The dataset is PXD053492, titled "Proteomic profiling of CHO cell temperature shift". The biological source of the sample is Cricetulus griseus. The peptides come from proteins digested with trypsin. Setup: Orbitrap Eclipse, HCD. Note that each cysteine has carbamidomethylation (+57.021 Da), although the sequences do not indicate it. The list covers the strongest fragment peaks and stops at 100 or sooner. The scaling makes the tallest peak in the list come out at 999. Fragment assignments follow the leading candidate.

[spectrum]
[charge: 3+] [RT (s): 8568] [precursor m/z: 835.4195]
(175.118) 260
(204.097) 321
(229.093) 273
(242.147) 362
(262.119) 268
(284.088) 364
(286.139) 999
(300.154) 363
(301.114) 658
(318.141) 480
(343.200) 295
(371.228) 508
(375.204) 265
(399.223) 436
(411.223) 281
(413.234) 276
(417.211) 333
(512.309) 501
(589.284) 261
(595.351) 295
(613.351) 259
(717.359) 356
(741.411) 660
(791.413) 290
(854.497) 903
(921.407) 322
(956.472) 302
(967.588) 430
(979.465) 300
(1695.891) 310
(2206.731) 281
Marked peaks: 204.097: y2 +NA; 318.141: y3 +N; 417.211: y4 +V; 791.413: y7 +FNL; 286.139: b3 +VAD; 399.223: b4 +I; 512.309: b5 +L; 613.351: b6 +T; 741.411: b7 +Q; 854.497: b8 +L; 967.588: b9 +L; 301.114: y3-17; 595.351: b6-18; 371.228: a4; 229.093: int NN; 262.119: int FN; 300.154: int ADI; 343.200: int LTQ; 375.204: int FNL
Call: VADILTQLLQTDDSAEFNLVNNA
Reliability: 99%
Close rivals: none
Calculated monoisotopic mass: 2503.2442 Da
Error: -3.0 ppm
Matched intensity: 70%
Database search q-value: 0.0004
Residues the ladder does not order: V1-D3, Q10-E16, F17-L19, N22-A23